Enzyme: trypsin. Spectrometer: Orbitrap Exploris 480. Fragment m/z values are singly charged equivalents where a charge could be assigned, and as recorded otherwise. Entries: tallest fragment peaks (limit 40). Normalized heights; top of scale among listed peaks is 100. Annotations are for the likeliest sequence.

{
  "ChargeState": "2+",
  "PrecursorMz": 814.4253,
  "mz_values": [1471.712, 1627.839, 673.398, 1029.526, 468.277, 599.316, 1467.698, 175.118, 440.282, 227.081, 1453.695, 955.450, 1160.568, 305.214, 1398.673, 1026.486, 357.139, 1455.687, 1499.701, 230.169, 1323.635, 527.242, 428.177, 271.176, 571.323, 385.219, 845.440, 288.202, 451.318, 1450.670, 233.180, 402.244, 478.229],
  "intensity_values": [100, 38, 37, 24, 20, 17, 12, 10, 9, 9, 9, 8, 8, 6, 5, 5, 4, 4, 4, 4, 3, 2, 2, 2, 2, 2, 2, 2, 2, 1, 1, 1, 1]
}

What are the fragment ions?
175.118 y1+
271.176 y2-NH3+
288.202 y2+
305.214 whole tag
357.139 int(PSGD)
385.219 y3-NH3+
402.244 y3+
428.177 int(PSGDA)
440.282 a1+
468.277 b1+
527.242 int(PSGDAV)
571.323 a2+
599.316 b2+
673.398 y6+
845.440 y8+
955.450 b6+
1026.486 b7+
1029.526 y10+
1160.568 y11+
1627.839 p+

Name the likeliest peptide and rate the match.
[TMTpro]-YMPSGDAVTNIR 99%

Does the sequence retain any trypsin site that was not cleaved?
Missed sites: 0.